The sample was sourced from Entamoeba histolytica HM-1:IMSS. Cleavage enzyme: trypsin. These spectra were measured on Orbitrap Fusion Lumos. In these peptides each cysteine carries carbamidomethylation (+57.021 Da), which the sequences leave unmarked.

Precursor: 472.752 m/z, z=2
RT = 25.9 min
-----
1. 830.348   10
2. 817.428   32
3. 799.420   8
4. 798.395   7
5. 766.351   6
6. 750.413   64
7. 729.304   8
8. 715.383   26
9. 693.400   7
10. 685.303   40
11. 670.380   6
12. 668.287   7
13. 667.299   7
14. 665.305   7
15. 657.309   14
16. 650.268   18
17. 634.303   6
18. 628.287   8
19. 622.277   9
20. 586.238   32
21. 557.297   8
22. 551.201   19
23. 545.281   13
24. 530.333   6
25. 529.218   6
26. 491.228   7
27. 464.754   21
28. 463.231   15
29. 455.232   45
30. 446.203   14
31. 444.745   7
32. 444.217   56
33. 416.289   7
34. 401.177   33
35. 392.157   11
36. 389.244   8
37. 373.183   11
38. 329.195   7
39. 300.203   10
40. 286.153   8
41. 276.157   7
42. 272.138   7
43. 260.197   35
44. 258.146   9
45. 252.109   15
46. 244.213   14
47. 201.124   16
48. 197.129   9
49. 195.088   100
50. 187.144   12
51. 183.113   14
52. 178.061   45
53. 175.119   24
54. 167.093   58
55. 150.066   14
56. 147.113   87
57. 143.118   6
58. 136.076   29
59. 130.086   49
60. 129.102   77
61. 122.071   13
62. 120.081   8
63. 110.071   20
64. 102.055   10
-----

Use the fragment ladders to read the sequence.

From precursor m/z 472.752 and charge 2+, the neutral mass comes to 943.489 Da.

y ladder as read from the C-terminus, with water plus a proton (19.018) as the base:
y1 147.113: +128.095 = K
y2 260.197: +113.084 = L/I
y 416.289: +156.092 = perhaps R, or G + V (order unknown)
y 530.333: +114.044 = N
y 693.400: +163.067 = Y
y 750.413: +57.013 = G
Gap from the last y ion to MH+: 194.08 = perhaps G + H (order unknown)

b series, N-terminal end first, starting from the mass of a proton (1.007):
b2 195.088: +194.081 = perhaps G + H (order unknown)
b3 252.109: +57.021 = G
b5 529.218: +277.109 = perhaps N + Y (order unknown)
b6 586.238: +57.020 = G
b7 685.303: +99.065 = V
b8 798.395: +113.092 = L/I
The whole peptide (MH+ - H2O) lies 128.09 above the last b ion, matching K

That gives [gap 194.081]GYNGVLK; these steps do not settle the rest. Any L could be I.

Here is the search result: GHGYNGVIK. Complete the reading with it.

194.081: GH, 194.080 by calculation
Peptide mass: 943.488 Da (calculated).

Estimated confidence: confident
Labelled peaks: 147.113 y1+ | 260.197 y2+ | 416.289 y4+ | 530.333 y5+ | 693.400 y6+ | 750.413 y7+ | 195.088 b2+ | 252.109 b3+ | 529.218 b5+ | 586.238 b6+ | 685.303 b7+ | 798.395 b8+ | 129.102 y1-H2O+ | 130.086 y1-NH3+ | 667.299 b7-H2O+ | 668.287 b7-NH3+ | 167.093 a2+ | 657.309 a7+ | 392.157 int. GYNG | 110.071 H immonium | 136.076 Y immonium